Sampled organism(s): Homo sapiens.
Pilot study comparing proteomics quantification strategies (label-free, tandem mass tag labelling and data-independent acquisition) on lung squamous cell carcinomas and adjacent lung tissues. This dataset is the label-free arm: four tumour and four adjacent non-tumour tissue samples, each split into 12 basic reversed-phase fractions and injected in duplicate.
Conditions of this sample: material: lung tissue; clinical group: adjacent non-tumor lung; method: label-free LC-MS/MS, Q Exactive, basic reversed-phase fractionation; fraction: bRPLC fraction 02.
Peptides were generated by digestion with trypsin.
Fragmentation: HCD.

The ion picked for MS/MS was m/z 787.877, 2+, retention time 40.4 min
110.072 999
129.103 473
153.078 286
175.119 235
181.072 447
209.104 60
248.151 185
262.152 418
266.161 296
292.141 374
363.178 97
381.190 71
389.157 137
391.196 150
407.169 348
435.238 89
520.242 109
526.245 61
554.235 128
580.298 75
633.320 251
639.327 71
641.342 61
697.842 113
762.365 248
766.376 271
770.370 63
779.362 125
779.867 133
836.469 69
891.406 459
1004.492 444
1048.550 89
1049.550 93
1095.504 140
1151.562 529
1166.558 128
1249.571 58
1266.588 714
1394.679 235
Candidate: (+43.01)-HKDFLEELEESR
Probability: 0.99
PTMs: carbamylation on the N-terminus
Calculated monoisotopic mass: 1573.7373 Da
Bonds covered: 11 of 11
Precursor neutral mass: 1573.739 Da
Order not fixed by the main ion series: none
Peaks accounted for: {"175.119": "y1", "262.152": "y2", "391.196": "y3", "520.242": "y4", "633.320": "y5", "762.365": "y6", "891.406": "y7", "1004.492": "y8", "1151.562": "y9", "1266.588": "y10", "1394.679": "y11", "697.842": "y11++", "181.072": "b1", "1249.571": "y10-NH3", "292.141": "b2-NH3", "407.169": "b3-NH3", "554.235": "b4-NH3", "1166.558": "b9-H2O", "153.078": "a1", "779.362": "precursor-NH3++", "110.072": "imm. H", "779.867": "precursor-NH3++ iso1"}